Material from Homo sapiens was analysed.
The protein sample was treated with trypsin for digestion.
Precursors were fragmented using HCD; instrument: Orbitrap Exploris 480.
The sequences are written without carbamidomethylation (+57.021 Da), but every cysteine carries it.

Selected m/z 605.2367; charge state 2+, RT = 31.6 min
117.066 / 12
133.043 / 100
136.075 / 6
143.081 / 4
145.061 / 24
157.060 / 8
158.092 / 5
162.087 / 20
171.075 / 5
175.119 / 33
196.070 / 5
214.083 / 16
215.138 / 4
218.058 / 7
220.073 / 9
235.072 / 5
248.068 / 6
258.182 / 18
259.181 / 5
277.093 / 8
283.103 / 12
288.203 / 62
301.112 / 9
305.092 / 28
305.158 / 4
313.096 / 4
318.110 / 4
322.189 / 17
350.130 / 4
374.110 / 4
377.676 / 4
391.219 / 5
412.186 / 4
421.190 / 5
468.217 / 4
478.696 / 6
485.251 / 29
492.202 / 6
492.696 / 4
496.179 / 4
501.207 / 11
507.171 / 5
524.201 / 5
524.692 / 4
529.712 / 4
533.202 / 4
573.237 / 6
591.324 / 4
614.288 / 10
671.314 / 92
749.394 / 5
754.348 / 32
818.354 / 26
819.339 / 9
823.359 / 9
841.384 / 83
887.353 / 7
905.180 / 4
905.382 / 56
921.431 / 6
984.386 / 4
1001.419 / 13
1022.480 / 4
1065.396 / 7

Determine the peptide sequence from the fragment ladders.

Precursor (2+) at m/z 605.2367: neutral mass 1208.459 Da.

y-ion ladder, read starting at the C-terminus, from H2O plus a proton (19.018):
y1 175.119: +156.101 = R
y2 322.189: +147.070 = F
y3 485.251: +163.062 = Y
y4 614.288: +129.037 = E
y5 671.314: +57.026 = G
y6 818.354: +147.040 = M(+15.99)
y7 905.382: +87.028 = S
Last y ion to whole peptide (MH+): 304.08 = residues not identified by this step

In the b series, reading runs from the N-terminus and begins at a proton (1.007):
b2 145.061: +144.054 = a gap consistent with G + S
b3 305.092: +160.031 = C(+57.02)

These singly charged ions give only part of the sequence: <gap 144.054>CSM[+15.9949]GEYFR.

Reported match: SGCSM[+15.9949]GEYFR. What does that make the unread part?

- SG: calculated 144.053, observed 144.054
Its calculated mass is 1208.459 Da, and the precursor gives 1208.459.

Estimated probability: 99%
Ion assignments: a2 117.066 | imm(C(cam)) 133.043 | imm(Y) 136.075 | b2 145.061 | y1-NH3 158.092 | y1 175.119 | int GC 218.058 | int CS-CO 220.073 | int CS 248.068 | a3 277.093 | b3 305.092 | y2-NH3 305.158 | y2 322.189 | b4-H2O 374.110 | y3 485.251 | y8-H2O++ 524.201 | y8-NH3++ 524.692 | precursor-CH4SO++ 573.237 | y4 614.288 | y5 671.314 | y6-CH4SO 754.348 | y6 818.354 | y7-CH4SO 841.384 | y7 905.382 | y8-CH4SO 1001.419